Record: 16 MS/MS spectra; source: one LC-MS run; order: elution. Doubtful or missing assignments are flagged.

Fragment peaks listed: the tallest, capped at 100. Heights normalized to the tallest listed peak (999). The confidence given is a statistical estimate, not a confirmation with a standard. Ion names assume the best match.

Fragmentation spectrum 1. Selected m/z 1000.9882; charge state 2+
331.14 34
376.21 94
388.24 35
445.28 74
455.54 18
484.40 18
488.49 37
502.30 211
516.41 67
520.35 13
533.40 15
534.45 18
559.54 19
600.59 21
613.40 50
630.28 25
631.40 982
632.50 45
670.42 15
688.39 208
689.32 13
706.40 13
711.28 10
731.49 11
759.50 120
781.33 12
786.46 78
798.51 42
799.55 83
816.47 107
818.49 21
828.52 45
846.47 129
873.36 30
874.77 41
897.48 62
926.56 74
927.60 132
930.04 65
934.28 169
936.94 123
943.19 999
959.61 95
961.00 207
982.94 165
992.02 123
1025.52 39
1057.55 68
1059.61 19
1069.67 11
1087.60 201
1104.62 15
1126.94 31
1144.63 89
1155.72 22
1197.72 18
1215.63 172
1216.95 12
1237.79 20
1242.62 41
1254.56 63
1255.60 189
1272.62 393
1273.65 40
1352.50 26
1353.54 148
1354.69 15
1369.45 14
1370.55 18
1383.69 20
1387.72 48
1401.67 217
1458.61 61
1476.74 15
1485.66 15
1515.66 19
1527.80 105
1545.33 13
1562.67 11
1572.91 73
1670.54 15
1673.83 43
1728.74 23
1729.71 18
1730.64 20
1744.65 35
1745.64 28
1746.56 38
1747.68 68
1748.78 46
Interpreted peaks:
  376.21 y1
  600.59 y3
  786.46 y5
  1155.72 y8
  1242.62 y9
  331.14 b1
  388.24 b2
  516.41 b4
  631.40 b5
  759.50 b6
  846.47 b7
  959.61 b8
  1087.60 b9
  1215.63 b10
  1272.62 b11
  1401.67 b12
  502.30 y3-98
  688.39 y5-98
  816.47 y6-98
  897.48 y6-17
  1025.52 y7-17
  1057.55 y8-98
  1144.63 y9-98
  1353.54 y10-17
  1387.72 y11-98
  1572.91 y14-98
  613.40 b5-18
  828.52 b7-18
  1254.56 b11-18
  1255.60 b11-17
  1383.69 b12-18
  1527.80 b14-98
  488.49 a4
  818.49 a7
  992.02 parent-18(2+)
  632.50 b5 M+1
  689.32 y5-98 M+1
  1273.65 b11 M+1
  1354.69 y10-17 M+1
Candidate peptides:
1. (tmt)-TGGADQSLQQGEGS(ph)K(tmt) 0.99
Calculated monoisotopic mass: 1999.9618 Da
Explained intensity: 60%
Observed mass: 1999.962 Da

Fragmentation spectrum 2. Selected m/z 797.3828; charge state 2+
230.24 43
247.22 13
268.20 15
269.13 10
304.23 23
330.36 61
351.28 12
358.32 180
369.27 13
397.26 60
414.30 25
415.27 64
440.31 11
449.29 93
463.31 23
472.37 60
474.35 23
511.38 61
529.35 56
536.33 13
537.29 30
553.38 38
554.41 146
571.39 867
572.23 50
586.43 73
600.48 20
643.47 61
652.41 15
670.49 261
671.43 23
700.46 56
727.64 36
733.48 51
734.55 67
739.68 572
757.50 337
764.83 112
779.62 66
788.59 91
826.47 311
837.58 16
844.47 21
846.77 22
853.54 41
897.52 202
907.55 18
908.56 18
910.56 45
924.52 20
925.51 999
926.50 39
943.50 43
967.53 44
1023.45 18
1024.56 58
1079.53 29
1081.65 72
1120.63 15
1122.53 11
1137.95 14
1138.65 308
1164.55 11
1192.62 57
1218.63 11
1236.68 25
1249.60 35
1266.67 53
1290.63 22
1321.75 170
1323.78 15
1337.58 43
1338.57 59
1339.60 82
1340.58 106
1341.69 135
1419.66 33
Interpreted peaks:
  304.23 y2
  474.35 y4
  571.39 y5
  670.49 y6
  1236.68 y14
  358.32 b1
  415.27 b2
  472.37 b3
  529.35 b4
  586.43 b5
  643.47 b6
  700.46 b7
  757.50 b8
  1120.63 b11
  1290.63 b13
  1419.66 b14
  553.38 y5-18
  554.41 y5-17
  739.68 y7-98
  853.54 y9-98
  910.56 y10-98
  967.53 y11-98
  1024.56 y12-98
  1081.65 y13-98
  1138.65 y14-98
  1218.63 y14-18
  397.26 b2-18
  511.38 b4-18
  826.47 b9-98
  925.51 b10-98
  1079.53 b12-98
  1192.62 b13-98
  1321.75 b14-98
  330.36 a1
  788.59 parent-18(2+)
  572.23 y5 M+1
  671.43 y6 M+1
  926.50 b10-98 M+1
Candidate peptides:
1. (tmt)-QGGGGGGGS(ph)VPGIER 0.99
Calculated monoisotopic mass: 1592.7511 Da
Explained intensity: 77%
Observed mass: 1592.751 Da

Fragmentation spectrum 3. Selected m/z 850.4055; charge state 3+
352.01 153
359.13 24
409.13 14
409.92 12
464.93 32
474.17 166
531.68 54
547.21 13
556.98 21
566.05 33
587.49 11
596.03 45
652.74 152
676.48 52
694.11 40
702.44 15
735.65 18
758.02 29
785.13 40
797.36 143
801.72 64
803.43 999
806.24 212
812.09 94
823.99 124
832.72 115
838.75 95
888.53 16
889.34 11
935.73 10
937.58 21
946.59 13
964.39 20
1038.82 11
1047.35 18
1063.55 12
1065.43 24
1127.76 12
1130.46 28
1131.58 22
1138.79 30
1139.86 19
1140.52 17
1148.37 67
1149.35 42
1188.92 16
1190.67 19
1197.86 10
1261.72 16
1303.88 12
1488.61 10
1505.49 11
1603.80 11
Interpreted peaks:
  352.01 y4(2+)
  474.17 y6(2+)
  596.03 y8(2+)
  652.74 y9(2+)
  937.58 y14(2+)
  359.13 b1
  676.48 b4
  1065.43 b8
  1488.61 b11
  694.11 y10-98(2+)
  801.72 y12-98(2+)
  1148.37 b9-98
  1138.79 b17-98(2+)
  1149.35 b9-98 M+1
Candidate peptides:
1. (tmt)-ESTESSNTT(ph)IEDEDVK(tmt)AR 0.65
2. (tmt)-ESTESSNT(ph)TIEDEDVK(tmt)AR 0.15
3. (tmt)-ESTESS(ph)NTTIEDEDVK(tmt)AR 0.10
4. (tmt)-ESTES(ph)SNTTIEDEDVK(tmt)AR 0.10
Observed mass: 2548.195 Da

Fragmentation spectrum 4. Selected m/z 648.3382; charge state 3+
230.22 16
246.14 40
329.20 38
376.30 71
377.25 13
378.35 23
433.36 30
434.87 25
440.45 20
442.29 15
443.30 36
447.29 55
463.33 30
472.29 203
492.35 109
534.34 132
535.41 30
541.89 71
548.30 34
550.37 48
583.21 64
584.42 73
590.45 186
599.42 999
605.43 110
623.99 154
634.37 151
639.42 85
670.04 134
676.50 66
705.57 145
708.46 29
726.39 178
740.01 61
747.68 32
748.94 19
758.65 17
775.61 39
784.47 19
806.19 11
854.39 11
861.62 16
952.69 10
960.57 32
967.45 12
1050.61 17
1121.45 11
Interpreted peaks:
  376.30 y1
  447.29 y2
  534.34 y3
  605.43 y4
  676.50 y5
  960.57 y8
  378.35 b4(2+)
  434.87 b5(2+)
  492.35 b6(2+)
  541.89 b7(2+)
  634.37 b9(2+)
  670.04 b10(2+)
  705.57 b11(2+)
  329.20 b4-98(2+)
  443.30 b6-98(2+)
  740.01 b12-18(2+)
  377.25 y1 M+1
  535.41 y3 M+1
Candidate peptides:
1. (tmt)-SRS(ph)DIDVNAAASAK(tmt) 0.50
2. (tmt)-S(ph)RSDIDVNAAASAK(tmt) 0.50
Observed mass: 1941.993 Da

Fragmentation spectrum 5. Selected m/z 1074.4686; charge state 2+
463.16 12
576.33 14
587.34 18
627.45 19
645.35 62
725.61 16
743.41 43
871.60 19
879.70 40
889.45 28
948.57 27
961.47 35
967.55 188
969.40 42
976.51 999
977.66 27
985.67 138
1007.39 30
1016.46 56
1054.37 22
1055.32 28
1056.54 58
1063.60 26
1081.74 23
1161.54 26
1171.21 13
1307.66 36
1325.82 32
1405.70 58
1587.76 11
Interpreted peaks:
  463.16 y5
  576.33 y6
  743.41 y7
  879.70 b3
  1161.54 b5
  1405.70 b7
  645.35 y7-98
  889.45 y9-98
  969.40 y9-18
  948.57 b4-98
  1063.60 b5-98
  1307.66 b7-98
  1587.76 b9-98
Candidate peptides:
1. (tmt)-K(tmt)YES(ph)DEDS(ph)LGSSGR 0.98
Calculated monoisotopic mass: 2146.9227 Da
Explained intensity: 20%
Observed mass: 2146.923 Da

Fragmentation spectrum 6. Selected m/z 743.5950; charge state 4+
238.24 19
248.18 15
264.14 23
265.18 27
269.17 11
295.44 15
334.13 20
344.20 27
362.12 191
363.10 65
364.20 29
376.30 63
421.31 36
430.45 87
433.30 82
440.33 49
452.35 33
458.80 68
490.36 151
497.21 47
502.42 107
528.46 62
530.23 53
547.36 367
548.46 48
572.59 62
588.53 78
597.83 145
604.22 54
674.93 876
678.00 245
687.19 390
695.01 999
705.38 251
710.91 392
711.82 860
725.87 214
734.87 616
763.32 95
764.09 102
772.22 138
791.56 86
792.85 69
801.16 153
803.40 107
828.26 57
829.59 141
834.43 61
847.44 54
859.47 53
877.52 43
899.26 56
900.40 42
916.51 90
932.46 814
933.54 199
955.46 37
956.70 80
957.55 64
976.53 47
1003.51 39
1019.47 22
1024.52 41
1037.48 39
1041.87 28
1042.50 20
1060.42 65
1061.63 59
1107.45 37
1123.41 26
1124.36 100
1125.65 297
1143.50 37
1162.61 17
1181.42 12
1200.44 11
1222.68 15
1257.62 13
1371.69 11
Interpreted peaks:
  376.30 y1
  433.30 y2
  490.36 y3
  547.36 y4
  859.47 y8
  430.45 y8(2+)
  916.51 y9
  458.80 y9(2+)
  1003.51 y10
  502.42 y10(2+)
  687.19 y15(2+)
  801.16 y19(2+)
  829.59 y20(2+)
  803.40 b5
  932.46 b6
  1143.50 b9
  1371.69 b13
  734.87 y17-18(2+)
  834.43 b6-98
  791.56 b17-18(2+)
  1019.47 b23-18(2+)
  705.38 y6 or b5-98
  772.22 b16(2+) or y18(2+)
  548.46 y4 M+1
  933.54 b6 M+1
Candidate peptides:
1. (tmt)-TSS(ph)FAEPGGGGGGGGGGPGGSASGPGGTGGGK(tmt) 0.45
2. (tmt)-TS(ph)SFAEPGGGGGGGGGGPGGSASGPGGTGGGK(tmt) 0.45
3. (tmt)-T(ph)SSFAEPGGGGGGGGGGPGGSASGPGGTGGGK(tmt) 0.10
Observed mass: 2970.351 Da

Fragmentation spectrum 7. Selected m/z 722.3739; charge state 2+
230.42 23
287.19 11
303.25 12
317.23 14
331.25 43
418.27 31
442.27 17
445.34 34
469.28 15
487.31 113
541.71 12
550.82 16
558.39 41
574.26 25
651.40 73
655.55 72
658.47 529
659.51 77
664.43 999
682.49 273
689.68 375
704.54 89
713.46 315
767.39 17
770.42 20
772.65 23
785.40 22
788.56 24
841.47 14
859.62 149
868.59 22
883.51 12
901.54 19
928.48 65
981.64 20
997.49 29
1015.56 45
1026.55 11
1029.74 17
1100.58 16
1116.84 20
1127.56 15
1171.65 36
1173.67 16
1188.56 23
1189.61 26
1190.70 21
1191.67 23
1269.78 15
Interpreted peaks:
  317.23 y3
  445.34 y4
  558.39 y5
  772.65 y7
  859.62 y8
  331.25 b1
  418.27 b2
  785.40 b5
  928.48 y9-98
  1015.56 y10-98
  487.31 b3-98
  574.26 b4-98
  767.39 b5-18
  788.56 b6-98
  868.59 b6-18
  901.54 b7-98
  1029.74 b8-98
  1171.65 b10-98
  303.25 a1
  713.46 parent-18(2+)
Candidate peptides:
1. (tmt)-TSS(ph)SITLQAAR 0.95
Calculated monoisotopic mass: 1442.7333 Da
Explained intensity: 27%
Observed mass: 1442.733 Da

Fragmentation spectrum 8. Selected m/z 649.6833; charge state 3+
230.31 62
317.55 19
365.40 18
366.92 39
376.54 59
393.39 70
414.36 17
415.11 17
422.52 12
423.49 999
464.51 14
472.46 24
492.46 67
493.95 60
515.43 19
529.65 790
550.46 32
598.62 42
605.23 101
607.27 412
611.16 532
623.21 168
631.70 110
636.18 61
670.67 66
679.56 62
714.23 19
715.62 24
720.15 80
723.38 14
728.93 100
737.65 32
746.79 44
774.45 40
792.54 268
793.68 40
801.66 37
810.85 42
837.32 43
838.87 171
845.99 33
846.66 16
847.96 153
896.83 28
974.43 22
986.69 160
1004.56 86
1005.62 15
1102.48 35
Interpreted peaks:
  366.92 y4(2+)
  423.49 y5(2+)
  529.65 y7(2+)
  393.39 b1
  492.46 b2
  1102.48 b8
  715.62 y4-17
  607.27 y9-98(2+)
  636.18 y10-98(2+)
  679.56 y11-98(2+)
  792.54 b6-98
  1004.56 b8-98
  737.65 b12-98(2+)
  793.68 b6-98 M+1
  1005.62 b8-98 M+1
Candidate peptides:
1. (tmt)-YVSGSS(ph)PDLVTRK(tmt) 0.95
Calculated monoisotopic mass: 1946.0280 Da
Explained intensity: 56%
Observed mass: 1946.028 Da

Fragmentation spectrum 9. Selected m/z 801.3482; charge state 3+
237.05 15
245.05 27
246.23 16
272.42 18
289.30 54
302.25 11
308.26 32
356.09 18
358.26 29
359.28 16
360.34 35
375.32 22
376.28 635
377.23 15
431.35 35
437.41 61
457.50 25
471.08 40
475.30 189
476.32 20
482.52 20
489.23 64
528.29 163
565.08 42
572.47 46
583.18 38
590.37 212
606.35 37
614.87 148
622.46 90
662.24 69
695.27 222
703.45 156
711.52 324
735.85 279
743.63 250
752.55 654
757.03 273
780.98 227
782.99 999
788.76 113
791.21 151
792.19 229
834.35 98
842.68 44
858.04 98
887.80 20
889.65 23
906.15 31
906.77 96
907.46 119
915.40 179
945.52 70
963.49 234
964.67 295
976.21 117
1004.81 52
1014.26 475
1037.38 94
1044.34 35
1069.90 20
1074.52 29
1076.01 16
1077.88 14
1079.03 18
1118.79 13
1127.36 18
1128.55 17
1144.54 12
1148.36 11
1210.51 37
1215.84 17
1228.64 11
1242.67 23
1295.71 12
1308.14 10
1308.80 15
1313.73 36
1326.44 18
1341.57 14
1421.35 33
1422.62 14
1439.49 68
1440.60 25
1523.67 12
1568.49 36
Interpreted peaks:
  376.28 y1
  475.30 y2
  590.37 y3
  360.34 y4(2+)
  834.35 y5
  963.49 y6
  1326.44 b9
  1439.49 b10
  1568.49 b11
  906.77 b13(2+)
  1014.26 b15(2+)
  358.26 y1-18
  945.52 y6-18
  1127.36 b8-98
  614.87 b9-98(2+)
  1341.57 b10-98
  711.52 b10-18(2+)
  735.85 b11-98(2+)
  858.04 b13-98(2+)
  915.40 b14-98(2+)
  1004.81 b15-18(2+)
  964.67 b14(2+) or b15-98(2+)
  377.23 y1 M+1
  476.32 y2 M+1
  1440.60 b10 M+1
Candidate peptides:
1. (tmt)-ES(ph)TES(ph)SNTTIEDEDVK(tmt) 0.20
2. (tmt)-ES(ph)TESS(ph)NTTIEDEDVK(tmt) 0.15
3. (tmt)-ES(ph)TESSNT(ph)TIEDEDVK(tmt) 0.15
4. (tmt)-ESTES(ph)SNT(ph)TIEDEDVK(tmt) 0.10
5. anything else 0.40
Observed mass: 2401.023 Da

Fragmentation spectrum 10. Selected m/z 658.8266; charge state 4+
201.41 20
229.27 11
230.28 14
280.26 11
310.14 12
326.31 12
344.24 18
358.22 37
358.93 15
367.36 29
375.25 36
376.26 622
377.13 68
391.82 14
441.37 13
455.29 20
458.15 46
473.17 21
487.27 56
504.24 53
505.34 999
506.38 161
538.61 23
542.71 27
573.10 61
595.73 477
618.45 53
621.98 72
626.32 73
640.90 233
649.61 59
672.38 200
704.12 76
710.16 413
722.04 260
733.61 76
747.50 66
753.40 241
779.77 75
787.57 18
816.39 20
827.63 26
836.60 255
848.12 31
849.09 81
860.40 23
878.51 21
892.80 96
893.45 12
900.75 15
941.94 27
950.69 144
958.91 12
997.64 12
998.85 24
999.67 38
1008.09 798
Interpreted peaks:
  376.26 y1
  505.34 y2
  618.45 y3
  733.61 y4
  367.36 y4(2+)
  595.73 y8(2+)
  621.98 b6(2+)
  722.04 b8(2+)
  836.60 b10(2+)
  892.80 b11(2+)
  950.69 b12(2+)
  1008.09 b13(2+)
  487.27 y2-18
  573.10 b6-98(2+)
  377.13 y1 M+1
  506.38 y2 M+1
Candidate peptides:
1. (tmt)-K(tmt)ETES(ph)EAEDNLDDLEK(tmt) 0.85
2. (tmt)-K(tmt)ET(ph)ESEAEDNLDDLEK(tmt) 0.15
Calculated monoisotopic mass: 2631.2773 Da
Explained intensity: 66%
Observed mass: 2631.277 Da

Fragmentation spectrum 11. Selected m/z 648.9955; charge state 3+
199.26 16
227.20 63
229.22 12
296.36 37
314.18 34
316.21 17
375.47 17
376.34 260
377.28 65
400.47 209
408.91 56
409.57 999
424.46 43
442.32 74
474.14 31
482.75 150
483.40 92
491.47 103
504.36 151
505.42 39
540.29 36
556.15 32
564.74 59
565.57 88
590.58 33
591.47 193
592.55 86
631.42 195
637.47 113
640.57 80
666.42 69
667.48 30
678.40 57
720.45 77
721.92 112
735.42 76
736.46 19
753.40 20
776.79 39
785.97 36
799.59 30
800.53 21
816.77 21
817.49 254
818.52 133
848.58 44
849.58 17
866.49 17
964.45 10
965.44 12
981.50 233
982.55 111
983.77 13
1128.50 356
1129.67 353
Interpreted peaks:
  376.34 y1
  504.36 y2
  591.47 y3
  296.36 y3(2+)
  720.45 y4
  817.49 y5
  409.57 y5(2+)
  540.29 y7(2+)
  640.57 y9(2+)
  666.42 b4
  753.40 b5
  866.49 b6
  981.50 b7
  491.47 b7(2+)
  1128.50 b8
  631.42 y9-18(2+)
  735.42 b5-18
  442.32 b7-98(2+)
  377.28 y1 M+1
  505.42 y2 M+1
  592.55 y3 M+1
  667.48 b4 M+1
  736.46 b5-18 M+1
  818.52 y5 M+1
  982.55 b7 M+1
Candidate peptides:
1. (tmt)-TS(ph)PASLDFPESQK(tmt) 0.95
Calculated monoisotopic mass: 1943.9647 Da
Explained intensity: 67%
Observed mass: 1943.965 Da

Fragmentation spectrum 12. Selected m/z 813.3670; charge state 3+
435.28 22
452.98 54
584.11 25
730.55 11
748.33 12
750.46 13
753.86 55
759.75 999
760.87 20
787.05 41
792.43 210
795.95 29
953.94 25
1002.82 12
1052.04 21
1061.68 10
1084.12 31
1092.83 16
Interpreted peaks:
  435.28 y3
  748.33 y6
  452.98 y7(2+)
  584.11 y9(2+)
  759.75 y13(2+)
Candidate peptides:
1. (tmt)-M(ox)GLAMGGGGGAS(ph)FDRAIEMER 0.65
2. (tmt)-MGLAM(ox)GGGGGAS(ph)FDRAIEMER 0.25
Observed mass: 2437.079 Da

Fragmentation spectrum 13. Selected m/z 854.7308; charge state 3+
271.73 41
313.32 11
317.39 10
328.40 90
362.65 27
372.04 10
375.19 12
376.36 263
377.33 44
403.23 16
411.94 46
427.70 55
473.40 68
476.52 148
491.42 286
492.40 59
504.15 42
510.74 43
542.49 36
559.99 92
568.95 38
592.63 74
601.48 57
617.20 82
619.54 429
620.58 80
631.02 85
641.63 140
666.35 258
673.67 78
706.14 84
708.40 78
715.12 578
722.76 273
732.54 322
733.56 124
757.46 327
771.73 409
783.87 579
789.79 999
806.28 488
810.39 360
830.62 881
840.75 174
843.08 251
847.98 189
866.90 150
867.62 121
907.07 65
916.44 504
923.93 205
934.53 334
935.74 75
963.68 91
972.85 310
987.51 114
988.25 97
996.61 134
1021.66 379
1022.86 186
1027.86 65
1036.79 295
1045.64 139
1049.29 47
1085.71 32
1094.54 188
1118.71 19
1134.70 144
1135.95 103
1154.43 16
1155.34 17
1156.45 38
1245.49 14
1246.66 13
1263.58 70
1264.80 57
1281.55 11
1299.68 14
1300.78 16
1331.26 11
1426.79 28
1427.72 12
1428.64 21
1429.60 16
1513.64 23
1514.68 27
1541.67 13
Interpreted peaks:
  376.36 y1
  491.42 y2
  619.54 y3
  732.54 y4
  934.53 y6
  1021.66 y7
  1134.70 y8
  1426.79 y10
  757.46 y11(2+)
  1045.64 y15(2+)
  568.95 b7(2+)
  1299.68 b8
  1428.64 b9
  715.12 b9(2+)
  1541.67 b10
  771.73 b10(2+)
  972.85 b14(2+)
  996.61 y15-98(2+)
  542.49 b3-98
  271.73 b3-98(2+)
  328.40 b4-98(2+)
  411.94 b5-98(2+)
  476.52 b6-98(2+)
  641.63 b8-18(2+)
  722.76 b10-98(2+)
  866.90 b13-98(2+)
  907.07 b13-18(2+)
  963.68 b14-18(2+)
  987.51 b15-98(2+)
  1036.79 b15(2+) or y15-18(2+)
  492.40 y2 M+1
  620.58 y3 M+1
  733.56 y4 M+1
  1427.72 y10 M+1
  1429.60 b9 M+1
Candidate peptides:
1. (tmt)-SRS(ph)LS(ph)ESYELSSDLQDK(tmt) 0.80
2. (tmt)-S(ph)RSLS(ph)ESYELSSDLQDK(tmt) 0.20
Observed mass: 2561.171 Da

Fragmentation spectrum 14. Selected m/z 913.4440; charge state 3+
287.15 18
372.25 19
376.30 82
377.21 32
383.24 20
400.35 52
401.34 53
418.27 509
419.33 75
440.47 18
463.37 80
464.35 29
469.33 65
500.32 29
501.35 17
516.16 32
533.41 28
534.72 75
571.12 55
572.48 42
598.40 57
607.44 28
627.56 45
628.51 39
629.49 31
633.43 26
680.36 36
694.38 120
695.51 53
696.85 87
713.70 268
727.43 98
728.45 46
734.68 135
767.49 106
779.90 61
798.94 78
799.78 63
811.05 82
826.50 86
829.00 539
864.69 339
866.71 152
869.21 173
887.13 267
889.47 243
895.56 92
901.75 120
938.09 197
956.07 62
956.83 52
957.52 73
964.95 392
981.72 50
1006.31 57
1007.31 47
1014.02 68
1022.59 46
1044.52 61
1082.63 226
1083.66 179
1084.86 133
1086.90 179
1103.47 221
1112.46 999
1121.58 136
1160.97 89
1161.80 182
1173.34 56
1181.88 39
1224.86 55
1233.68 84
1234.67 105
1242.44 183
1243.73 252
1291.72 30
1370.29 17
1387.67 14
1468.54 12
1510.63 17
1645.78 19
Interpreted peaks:
  418.27 y4
  533.41 y5
  680.36 y6
  767.49 y7
  627.56 y9(2+)
  734.68 y11(2+)
  798.94 y12(2+)
  964.95 y15(2+)
  1086.90 y17(2+)
  287.15 b1
  400.35 b2
  1103.47 b15(2+)
  516.16 y5-17
  469.33 b3-98
  598.40 b4-98
  1044.52 b8-98
  1387.67 b11-98
  694.38 b11-98(2+)
  1112.46 b16-98(2+)
  372.25 a2
  1160.97 b16(2+) or y18-18(2+)
  419.33 y4 M+1
Candidate peptides:
1. (tmt)-GLS(ph)EDTTEETLK(tmt)ESFDGSVR 0.98
Calculated monoisotopic mass: 2737.3101 Da
Explained intensity: 36%
Observed mass: 2737.310 Da

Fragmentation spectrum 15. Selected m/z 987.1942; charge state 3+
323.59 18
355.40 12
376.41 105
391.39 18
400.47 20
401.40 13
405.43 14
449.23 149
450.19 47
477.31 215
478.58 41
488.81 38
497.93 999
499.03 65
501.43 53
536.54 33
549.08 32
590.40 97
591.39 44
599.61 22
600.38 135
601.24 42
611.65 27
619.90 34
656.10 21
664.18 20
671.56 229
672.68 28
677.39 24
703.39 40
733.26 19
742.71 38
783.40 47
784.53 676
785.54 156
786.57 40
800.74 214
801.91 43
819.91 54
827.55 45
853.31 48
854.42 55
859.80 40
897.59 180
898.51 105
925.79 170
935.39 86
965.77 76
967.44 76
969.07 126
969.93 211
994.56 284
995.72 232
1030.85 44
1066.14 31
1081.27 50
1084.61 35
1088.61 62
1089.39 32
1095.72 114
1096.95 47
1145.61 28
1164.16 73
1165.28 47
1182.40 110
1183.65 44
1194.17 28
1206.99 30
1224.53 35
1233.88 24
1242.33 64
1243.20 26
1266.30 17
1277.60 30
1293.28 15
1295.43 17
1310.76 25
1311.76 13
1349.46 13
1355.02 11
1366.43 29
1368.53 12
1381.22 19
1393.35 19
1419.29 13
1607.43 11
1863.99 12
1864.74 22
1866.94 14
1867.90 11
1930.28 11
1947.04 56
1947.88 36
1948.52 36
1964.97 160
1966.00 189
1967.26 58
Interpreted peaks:
  376.41 y1
  477.31 y2
  590.40 y3
  703.39 y4
  800.74 y5
  897.59 y6
  449.23 y6(2+)
  994.56 y7
  497.93 y7(2+)
  1095.72 y8
  677.39 y10(2+)
  1088.61 y17(2+)
  501.43 b3
  600.38 b4
  671.56 b5
  784.53 b6
  1310.76 b11
  656.10 b11(2+)
  1242.33 b21(2+)
  1964.97 b17-98
  591.39 y3 M+1
  601.24 b4 M+1
  672.68 b5 M+1
  785.54 b6 M+1
  801.91 y5 M+1
  898.51 y6 M+1
  1311.76 b11 M+1
Candidate peptides:
1. (tmt)-ASLVALPEQTAS(ph)EEETPPPLLTK(tmt) 0.90
2. (tmt)-ASLVALPEQT(ph)ASEEETPPPLLTK(tmt) 0.05
Calculated monoisotopic mass: 2958.5608 Da
Explained intensity: 58%
Observed mass: 2958.561 Da

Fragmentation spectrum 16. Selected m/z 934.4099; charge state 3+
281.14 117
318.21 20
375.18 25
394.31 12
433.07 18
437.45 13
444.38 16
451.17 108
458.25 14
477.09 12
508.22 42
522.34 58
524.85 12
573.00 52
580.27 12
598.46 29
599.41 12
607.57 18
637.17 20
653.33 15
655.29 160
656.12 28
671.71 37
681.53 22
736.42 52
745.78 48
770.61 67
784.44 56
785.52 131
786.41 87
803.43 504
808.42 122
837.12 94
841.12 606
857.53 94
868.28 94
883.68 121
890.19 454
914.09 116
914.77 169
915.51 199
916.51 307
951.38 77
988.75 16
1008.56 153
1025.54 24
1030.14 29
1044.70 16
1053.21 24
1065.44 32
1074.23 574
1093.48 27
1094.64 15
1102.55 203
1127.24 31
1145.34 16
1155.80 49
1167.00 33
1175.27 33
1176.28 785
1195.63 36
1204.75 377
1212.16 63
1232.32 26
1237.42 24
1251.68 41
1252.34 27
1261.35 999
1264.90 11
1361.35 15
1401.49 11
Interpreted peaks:
  281.14 y2
  451.17 y4
  598.46 y5
  655.29 y6
  1232.32 y11
  508.22 b5(2+)
  573.00 b6(2+)
  785.52 b9(2+)
  1008.56 b13(2+)
  1074.23 b14(2+)
  1102.55 b15(2+)
  1176.28 b16(2+)
  1204.75 b17(2+)
  1261.35 b18(2+)
  736.42 b9-98(2+)
  1093.48 b15-18(2+)
  1127.24 b16-98(2+)
  1167.00 b16-18(2+)
  1155.80 b17-98(2+)
  1195.63 b17-18(2+)
  1212.16 b18-98(2+)
  599.41 y5 M+1
  656.12 y6 M+1
Candidate peptides:
1. (tmt)-VEAK(tmt)EES(ph)EESDEDMGFGLFD 0.98
Calculated monoisotopic mass: 2800.2080 Da
Explained intensity: 51%
Observed mass: 2800.208 Da

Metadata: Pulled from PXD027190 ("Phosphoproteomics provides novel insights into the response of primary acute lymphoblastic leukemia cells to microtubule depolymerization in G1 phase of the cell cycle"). Sample origin: Homo sapiens. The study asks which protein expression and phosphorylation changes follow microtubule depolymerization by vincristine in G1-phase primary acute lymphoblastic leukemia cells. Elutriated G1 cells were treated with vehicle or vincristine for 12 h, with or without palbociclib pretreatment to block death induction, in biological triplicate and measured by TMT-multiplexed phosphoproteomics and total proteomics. The sample: strain: ALL-5 primary acute lymphoblastic leukemia cells; material: cells (G1 phase, elutriated); health: acute lymphoblastic leukemia; medium: Iscove's Modified Dulbecco's Medium with supplements; extract: phosphopeptide enriched (TiO2 and Fe-NTA). The sample was digested using trypsin. Which instrument? Orbitrap Fusion Lumos. The fragment scans are low resolution (about ±0.5 m/z).